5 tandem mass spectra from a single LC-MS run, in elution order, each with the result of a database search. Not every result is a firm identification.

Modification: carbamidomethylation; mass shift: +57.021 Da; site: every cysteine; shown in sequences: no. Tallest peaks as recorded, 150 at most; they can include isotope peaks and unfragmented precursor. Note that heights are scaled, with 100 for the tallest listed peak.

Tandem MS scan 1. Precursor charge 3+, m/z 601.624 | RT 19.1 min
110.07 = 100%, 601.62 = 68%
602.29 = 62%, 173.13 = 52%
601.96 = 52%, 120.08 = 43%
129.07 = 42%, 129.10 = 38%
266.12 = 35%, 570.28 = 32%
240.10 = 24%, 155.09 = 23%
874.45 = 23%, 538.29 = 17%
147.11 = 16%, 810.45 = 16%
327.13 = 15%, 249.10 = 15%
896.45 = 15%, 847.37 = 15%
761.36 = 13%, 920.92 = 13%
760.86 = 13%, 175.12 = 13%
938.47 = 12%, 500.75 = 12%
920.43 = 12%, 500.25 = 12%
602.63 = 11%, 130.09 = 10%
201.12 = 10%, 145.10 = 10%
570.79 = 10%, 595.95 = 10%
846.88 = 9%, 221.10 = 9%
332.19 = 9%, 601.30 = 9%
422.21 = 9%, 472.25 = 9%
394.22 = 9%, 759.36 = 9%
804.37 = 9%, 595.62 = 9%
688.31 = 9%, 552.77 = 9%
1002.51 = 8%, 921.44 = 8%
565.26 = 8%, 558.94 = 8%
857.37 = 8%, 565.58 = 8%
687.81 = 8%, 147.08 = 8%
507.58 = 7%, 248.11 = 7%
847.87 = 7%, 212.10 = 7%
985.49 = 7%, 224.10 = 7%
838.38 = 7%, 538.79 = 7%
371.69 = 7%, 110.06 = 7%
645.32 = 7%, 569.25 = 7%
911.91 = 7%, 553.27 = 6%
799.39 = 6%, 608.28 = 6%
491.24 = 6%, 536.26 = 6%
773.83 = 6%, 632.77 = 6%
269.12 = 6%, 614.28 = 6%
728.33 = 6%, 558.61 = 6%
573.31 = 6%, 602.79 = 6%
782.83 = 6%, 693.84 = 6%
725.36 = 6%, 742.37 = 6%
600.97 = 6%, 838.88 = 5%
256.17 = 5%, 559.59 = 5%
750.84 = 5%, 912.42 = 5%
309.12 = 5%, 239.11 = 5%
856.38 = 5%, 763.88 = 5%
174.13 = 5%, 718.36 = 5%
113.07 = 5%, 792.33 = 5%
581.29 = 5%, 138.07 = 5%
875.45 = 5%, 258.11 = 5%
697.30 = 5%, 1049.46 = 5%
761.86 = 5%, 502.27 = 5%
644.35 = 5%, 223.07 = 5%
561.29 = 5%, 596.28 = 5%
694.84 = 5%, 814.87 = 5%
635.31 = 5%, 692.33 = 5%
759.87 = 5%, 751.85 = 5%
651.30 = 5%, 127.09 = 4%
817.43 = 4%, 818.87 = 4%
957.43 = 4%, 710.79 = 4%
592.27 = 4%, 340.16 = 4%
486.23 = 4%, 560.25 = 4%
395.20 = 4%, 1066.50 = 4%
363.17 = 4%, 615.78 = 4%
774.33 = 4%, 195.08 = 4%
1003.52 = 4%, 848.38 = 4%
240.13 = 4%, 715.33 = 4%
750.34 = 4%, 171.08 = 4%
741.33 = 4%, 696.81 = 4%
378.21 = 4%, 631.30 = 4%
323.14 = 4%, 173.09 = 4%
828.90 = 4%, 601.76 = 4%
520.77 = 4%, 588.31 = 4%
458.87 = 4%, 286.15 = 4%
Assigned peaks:
175.12	y1
269.12	b2-NH3
286.15	b2
378.21	b6^2
486.23	b4
491.24	b8-H2O^2
500.25	b8^2
500.75	b8^2 M+1
502.27	y4
558.61	y14^3
573.31	y5
595.62	prec-H2O^3
595.95	prec-H2O^3 M+1
596.28	prec-H2O^3 M+2
601.62	prec^3
601.96	prec^3 M+1
602.29	prec^3 M+2
602.63	prec^3 M+3
615.78	b10^2
644.35	y6
651.30	b11^2
715.33	b12^2
750.84	b13^2
759.36	y13^2
804.37	y7
814.87	b14^2
828.90	y14-NH3^2
Best match: EREALREDCAAQAQR, 90%
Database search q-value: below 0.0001
Neutral mass: 1801.850 Da

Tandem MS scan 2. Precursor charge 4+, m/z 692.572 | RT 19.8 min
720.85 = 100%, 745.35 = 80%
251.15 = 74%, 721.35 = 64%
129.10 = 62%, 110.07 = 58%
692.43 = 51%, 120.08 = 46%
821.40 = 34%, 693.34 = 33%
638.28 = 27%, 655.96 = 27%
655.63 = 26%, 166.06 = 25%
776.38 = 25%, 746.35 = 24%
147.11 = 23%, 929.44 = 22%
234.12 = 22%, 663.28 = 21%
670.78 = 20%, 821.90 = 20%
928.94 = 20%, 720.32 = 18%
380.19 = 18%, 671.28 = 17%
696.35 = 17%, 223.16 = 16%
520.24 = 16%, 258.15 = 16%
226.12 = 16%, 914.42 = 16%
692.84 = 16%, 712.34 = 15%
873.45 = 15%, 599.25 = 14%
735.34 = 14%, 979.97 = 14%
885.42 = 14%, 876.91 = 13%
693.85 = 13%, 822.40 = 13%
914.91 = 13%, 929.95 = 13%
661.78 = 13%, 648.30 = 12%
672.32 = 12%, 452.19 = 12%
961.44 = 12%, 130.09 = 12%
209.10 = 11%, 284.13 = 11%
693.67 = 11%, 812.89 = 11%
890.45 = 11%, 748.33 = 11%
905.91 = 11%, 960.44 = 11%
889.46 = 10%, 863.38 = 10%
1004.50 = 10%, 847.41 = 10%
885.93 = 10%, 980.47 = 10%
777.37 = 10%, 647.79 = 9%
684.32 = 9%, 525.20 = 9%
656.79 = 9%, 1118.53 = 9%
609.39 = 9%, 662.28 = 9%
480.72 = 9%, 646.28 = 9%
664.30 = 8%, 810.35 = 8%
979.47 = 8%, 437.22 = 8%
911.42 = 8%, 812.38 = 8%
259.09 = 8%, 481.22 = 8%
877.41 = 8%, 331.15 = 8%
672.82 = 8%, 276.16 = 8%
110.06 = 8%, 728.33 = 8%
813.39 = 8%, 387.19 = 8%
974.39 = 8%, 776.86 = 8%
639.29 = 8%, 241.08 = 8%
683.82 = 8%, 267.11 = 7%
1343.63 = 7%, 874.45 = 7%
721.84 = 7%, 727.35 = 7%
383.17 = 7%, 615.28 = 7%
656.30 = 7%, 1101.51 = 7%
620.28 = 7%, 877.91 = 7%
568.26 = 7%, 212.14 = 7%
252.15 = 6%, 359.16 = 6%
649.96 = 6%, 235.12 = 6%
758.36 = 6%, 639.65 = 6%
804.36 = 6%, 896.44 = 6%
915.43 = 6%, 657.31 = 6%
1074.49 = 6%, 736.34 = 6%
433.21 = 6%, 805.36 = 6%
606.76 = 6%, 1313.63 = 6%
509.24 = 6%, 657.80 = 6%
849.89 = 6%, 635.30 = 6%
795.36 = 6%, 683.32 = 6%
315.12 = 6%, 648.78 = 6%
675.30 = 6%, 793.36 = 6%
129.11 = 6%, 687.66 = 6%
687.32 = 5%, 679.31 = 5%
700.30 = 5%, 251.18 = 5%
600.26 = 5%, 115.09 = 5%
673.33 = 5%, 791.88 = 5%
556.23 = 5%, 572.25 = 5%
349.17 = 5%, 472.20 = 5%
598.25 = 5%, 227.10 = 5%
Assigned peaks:
110.07	immonium H
120.08	immonium F
129.10	y1-H2O
129.11	immonium R
130.09	y1-NH3
147.11	y1
258.15	y2-H2O
276.16	y2
331.15	b3-H2O
349.17	b3
387.19	y3-H2O
452.19	int. HANE
648.30	y12-H2O^2
657.31	y12^2
657.80	y12^2 M+1
663.28	b6
745.35	y20^3
758.36	y6-H2O
776.38	y6
777.37	y6 M+1
810.35	b7
812.38	y15-H2O^2
812.89	y15-NH3^2
813.39	y15-NH3^2 M+1
821.40	y15^2
847.41	y7
876.91	y16-NH3^2
877.41	y16-NH3^2 M+1
877.91	y16-NH3^2 M+2
885.42	y16^2
911.42	b8
928.94	y17^2
929.44	y17^2 M+1
929.95	y17^2 M+2
979.47	y18^2
979.97	y18^2 M+1
980.47	y18^2 M+2
1101.51	y10-H2O
1313.63	y12
Best match: NPHANEFTSQGDRPPGNTAENKEEK, 90%
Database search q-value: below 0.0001
Neutral mass: 2766.259 Da

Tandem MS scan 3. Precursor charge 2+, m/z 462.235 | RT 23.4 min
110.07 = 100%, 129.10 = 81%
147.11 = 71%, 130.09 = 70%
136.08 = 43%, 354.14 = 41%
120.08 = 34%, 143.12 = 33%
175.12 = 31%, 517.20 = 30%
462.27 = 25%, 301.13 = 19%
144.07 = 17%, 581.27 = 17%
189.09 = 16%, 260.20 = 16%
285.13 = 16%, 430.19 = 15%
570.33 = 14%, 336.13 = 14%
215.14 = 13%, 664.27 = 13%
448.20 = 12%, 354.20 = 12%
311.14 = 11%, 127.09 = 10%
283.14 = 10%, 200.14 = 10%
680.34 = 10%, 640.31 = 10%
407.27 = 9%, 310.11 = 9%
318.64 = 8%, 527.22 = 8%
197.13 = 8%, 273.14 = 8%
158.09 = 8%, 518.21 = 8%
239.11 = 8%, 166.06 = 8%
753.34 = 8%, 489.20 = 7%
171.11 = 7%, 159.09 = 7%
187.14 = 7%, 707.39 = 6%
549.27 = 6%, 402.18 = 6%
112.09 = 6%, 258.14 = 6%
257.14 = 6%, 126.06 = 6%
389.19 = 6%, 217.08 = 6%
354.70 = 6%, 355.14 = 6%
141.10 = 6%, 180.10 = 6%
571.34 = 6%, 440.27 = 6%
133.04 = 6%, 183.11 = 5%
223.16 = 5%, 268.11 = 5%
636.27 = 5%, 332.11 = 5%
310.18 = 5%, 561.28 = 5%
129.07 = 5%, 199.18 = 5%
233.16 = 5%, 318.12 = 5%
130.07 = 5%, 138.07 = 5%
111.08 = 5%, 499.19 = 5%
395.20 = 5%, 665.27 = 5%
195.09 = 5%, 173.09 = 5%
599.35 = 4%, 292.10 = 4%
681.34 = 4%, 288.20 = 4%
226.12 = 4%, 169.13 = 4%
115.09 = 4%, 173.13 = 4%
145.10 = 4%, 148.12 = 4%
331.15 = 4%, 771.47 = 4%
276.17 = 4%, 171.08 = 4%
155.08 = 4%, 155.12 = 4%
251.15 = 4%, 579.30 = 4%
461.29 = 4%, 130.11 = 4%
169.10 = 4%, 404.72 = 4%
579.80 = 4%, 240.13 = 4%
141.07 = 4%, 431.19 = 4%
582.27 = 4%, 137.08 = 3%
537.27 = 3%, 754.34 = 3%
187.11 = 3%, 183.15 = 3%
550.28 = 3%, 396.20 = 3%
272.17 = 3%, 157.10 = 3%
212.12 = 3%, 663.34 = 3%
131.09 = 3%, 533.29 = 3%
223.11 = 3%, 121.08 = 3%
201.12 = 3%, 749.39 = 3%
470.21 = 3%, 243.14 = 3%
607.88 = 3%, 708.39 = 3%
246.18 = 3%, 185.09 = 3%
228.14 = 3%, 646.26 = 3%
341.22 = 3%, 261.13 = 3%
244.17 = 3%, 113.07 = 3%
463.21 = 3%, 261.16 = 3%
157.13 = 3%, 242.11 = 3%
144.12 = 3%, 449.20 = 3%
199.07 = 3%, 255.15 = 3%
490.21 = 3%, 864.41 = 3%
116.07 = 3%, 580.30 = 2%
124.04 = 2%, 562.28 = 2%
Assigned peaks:
110.07	immonium H
111.08	immonium H M+1
120.08	immonium F
121.08	immonium F M+1
129.10	y1-H2O
130.09	y1-NH3
130.11	y1-H2O M+1
131.09	y1-NH3 M+1
136.08	immonium Y
137.08	immonium Y M+1
147.11	y1
148.12	y1 M+1
189.09	a2
199.07	b2-H2O
217.08	b2
233.16	int. FI-CO
239.11	int. TH
260.20	y2
261.16	int. FI
273.14	int. HY-CO
283.14	int. YF-CO
301.13	int. HY
311.14	int. YF
336.13	b3-H2O
354.14	b3
354.20	y5^2
354.70	y5^2 M+1
355.14	b3 M+1
402.18	int. THY
404.72	y6^2
407.27	y3
448.20	int. HYF
449.20	int. HYF M+1
499.19	b4-H2O
517.20	b4
518.21	b4 M+1
561.28	int. HYFI
562.28	int. HYFI M+1
570.33	y4
571.34	y4 M+1
646.26	b5-H2O
664.27	b5
665.27	b5 M+1
707.39	y5
Best match: DTHYFIK, 99%
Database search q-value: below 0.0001
Neutral mass: 922.455 Da

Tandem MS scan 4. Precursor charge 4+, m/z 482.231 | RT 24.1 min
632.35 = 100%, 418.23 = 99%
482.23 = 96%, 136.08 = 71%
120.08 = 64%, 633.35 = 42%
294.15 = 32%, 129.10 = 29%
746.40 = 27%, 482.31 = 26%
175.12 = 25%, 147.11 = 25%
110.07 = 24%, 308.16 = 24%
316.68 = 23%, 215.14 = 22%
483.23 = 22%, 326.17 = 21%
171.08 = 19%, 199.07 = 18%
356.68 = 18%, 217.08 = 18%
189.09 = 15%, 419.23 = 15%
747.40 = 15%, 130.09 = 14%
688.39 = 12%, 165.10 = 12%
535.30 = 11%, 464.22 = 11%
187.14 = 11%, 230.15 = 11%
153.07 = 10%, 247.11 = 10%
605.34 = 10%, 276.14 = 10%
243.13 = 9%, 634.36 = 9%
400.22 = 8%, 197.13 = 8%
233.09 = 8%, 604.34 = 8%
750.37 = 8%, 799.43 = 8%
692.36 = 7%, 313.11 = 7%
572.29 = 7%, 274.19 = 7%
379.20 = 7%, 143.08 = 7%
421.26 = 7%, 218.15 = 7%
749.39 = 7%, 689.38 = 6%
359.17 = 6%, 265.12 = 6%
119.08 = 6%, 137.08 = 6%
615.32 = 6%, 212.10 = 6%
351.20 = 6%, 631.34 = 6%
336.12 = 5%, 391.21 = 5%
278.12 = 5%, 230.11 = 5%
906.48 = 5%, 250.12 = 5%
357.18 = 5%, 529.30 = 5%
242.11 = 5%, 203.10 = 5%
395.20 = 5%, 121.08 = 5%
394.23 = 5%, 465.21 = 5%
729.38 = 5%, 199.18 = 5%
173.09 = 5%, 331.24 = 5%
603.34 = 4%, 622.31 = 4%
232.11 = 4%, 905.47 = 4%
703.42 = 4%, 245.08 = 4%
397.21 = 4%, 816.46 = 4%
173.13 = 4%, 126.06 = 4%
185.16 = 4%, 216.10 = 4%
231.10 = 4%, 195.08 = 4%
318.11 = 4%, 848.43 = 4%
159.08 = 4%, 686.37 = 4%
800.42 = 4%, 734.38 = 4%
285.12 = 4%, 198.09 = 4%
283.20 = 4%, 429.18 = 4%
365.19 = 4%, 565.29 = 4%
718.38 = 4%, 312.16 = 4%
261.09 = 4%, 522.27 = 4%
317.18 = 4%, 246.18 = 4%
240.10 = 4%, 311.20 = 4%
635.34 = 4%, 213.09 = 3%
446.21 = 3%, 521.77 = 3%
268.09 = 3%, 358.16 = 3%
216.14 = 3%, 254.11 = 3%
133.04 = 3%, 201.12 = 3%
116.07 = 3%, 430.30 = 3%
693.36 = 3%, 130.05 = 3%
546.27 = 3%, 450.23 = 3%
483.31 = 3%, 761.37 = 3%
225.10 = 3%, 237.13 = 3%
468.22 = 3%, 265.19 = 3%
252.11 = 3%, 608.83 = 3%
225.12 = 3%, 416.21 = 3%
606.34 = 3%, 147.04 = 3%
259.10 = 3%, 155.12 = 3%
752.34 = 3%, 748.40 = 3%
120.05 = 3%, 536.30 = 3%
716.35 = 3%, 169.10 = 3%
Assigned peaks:
169.10	a2
175.12	y1
203.10	y3^2
276.14	b3-H2O
294.15	b3
482.23	prec^4
604.34	a7
632.35	b7
633.35	b7 M+1
634.36	b7 M+2
800.42	b9
Best match: (ac)-GPPGPALPATMNNSSSETR, 40% / none of these, 60%
Neutral mass: 1924.895 Da

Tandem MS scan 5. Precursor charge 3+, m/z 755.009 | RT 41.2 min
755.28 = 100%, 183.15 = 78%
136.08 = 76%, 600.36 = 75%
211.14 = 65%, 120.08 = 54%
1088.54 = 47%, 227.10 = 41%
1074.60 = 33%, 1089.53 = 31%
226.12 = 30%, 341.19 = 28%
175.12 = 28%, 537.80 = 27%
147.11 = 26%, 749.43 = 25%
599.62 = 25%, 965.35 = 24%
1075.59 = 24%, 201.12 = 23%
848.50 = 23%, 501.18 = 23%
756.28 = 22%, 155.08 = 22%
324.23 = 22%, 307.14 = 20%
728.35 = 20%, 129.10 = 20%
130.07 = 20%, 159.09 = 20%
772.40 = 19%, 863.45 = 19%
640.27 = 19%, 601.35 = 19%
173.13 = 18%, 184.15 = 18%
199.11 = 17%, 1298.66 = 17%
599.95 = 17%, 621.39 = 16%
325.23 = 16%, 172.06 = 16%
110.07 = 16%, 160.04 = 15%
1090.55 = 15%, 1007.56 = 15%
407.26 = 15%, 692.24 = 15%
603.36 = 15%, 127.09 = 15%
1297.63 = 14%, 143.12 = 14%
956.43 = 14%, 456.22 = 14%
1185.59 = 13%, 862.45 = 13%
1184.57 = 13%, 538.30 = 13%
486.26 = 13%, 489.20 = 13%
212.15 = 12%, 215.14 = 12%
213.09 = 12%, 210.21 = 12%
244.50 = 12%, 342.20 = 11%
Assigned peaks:
120.08	immonium F
159.09	immonium W
175.12	y1
213.09	b2
486.26	y4-NH3
489.20	int. PEFD
600.36	y5
692.24	b6
862.45	y7
965.35	b8
1088.54	y9
1298.66	y11
Best match: DPDCGFSWPLPEFDPSQIR, 90%
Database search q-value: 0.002
Neutral mass: 2262.005 Da

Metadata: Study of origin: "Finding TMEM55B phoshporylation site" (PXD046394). Source species: Homo sapiens. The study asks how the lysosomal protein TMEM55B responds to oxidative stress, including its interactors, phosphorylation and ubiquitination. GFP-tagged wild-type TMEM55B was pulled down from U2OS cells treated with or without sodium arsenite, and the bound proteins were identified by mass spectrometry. Sample conditions: strain: U2OS; material: cells; genotype: TMEM55B wild type-GFP expression (adenovirus); treatment: sodium arsenite; dose: 300 µM; time: 2 h; extract: GFP pull-down, gel band, chymotrypsin digest. Instrument: Orbitrap Fusion Lumos (fragmentation by HCD).